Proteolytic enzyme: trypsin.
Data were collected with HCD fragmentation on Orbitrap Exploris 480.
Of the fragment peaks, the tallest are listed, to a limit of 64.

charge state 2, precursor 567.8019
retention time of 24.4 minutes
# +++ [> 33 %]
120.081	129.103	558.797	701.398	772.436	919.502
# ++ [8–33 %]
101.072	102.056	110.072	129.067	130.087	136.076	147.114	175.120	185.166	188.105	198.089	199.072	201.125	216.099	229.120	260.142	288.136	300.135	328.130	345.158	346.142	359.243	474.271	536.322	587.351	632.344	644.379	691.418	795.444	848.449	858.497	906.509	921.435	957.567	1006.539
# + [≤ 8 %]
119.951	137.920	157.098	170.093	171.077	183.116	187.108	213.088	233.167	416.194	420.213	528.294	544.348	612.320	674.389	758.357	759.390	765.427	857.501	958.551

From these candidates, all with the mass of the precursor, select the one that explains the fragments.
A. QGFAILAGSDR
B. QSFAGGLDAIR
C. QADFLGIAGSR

B = QSFAGGLDAIR.

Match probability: 99%
Annotation: 701.398 y7 | 120.081 F immonium | 558.797 precursor-H2O++ | 772.436 y8 | 919.502 y9 | 175.120 y1 | 1006.539 y10 | 644.379 y6 | 101.072 a1 | 359.243 y3 | 201.125 internal LD-CO | 216.099 b2 | 474.271 y4 | 198.089 b2-H2O | 346.142 b3-NH3 | 229.120 internal LD | 129.067 internal AG | 345.158 b3-H2O | 587.351 y5 | 199.072 b2-NH3 | 188.105 a2 | 758.357 b8-H2O | 416.194 b4-H2O